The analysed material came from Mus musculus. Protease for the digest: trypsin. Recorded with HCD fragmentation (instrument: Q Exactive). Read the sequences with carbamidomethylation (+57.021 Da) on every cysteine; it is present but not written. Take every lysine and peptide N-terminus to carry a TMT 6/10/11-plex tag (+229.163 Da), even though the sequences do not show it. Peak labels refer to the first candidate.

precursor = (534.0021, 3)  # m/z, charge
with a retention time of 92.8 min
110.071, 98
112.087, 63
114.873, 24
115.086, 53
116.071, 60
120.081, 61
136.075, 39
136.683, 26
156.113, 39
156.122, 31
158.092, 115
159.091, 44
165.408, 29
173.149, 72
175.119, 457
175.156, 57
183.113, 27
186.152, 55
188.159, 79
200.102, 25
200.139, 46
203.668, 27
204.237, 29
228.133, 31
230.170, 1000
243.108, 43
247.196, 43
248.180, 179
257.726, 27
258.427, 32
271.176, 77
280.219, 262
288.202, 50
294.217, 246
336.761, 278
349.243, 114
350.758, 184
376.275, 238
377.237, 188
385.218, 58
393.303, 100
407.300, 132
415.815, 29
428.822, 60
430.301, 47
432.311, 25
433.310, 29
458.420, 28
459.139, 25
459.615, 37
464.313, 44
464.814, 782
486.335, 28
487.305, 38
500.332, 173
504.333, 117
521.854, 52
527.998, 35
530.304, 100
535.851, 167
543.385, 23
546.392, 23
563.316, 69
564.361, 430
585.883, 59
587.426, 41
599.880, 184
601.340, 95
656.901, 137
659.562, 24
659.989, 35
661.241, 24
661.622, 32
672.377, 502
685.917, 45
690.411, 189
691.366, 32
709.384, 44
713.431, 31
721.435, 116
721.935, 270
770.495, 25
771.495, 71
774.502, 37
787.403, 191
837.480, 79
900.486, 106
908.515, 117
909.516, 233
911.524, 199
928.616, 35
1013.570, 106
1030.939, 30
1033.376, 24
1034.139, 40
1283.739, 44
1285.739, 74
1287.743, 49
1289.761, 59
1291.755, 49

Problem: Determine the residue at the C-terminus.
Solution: R (arginine).

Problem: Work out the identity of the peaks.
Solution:
m/z 230.170: intact tag
m/z 464.814: b4++
m/z 672.377: y7
m/z 175.119: y1
m/z 564.361: b7++
m/z 294.217: b1++
m/z 787.403: y8
m/z 350.758: b2++
m/z 599.880: b8++
m/z 500.332: b5++
m/z 535.851: b6++
m/z 656.901: b9++
m/z 407.300: b3++
m/z 158.092: y1-NH3
m/z 1013.570: y10
m/z 900.486: y9
m/z 530.304: y5
m/z 601.340: y6
m/z 271.176: y2-NH3
m/z 112.087: immonium R-NH3
m/z 385.218: y3-NH3
m/z 288.202: y2
m/z 200.139: internal NL-CO
m/z 243.108: internal GAN
m/z 587.426: b1
m/z 527.998: p-H2O+++
m/z 928.616: b4
m/z 228.133: internal NL
m/z 200.102: internal AAG

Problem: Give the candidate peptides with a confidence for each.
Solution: KLLDAAGANLR
Confidence in the match: 0.99
Not ruled out: n/a

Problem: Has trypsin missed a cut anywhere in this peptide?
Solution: 1: after K1.

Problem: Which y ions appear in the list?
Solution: y1, y2, y5, y6, y7, y8, y9 and y10.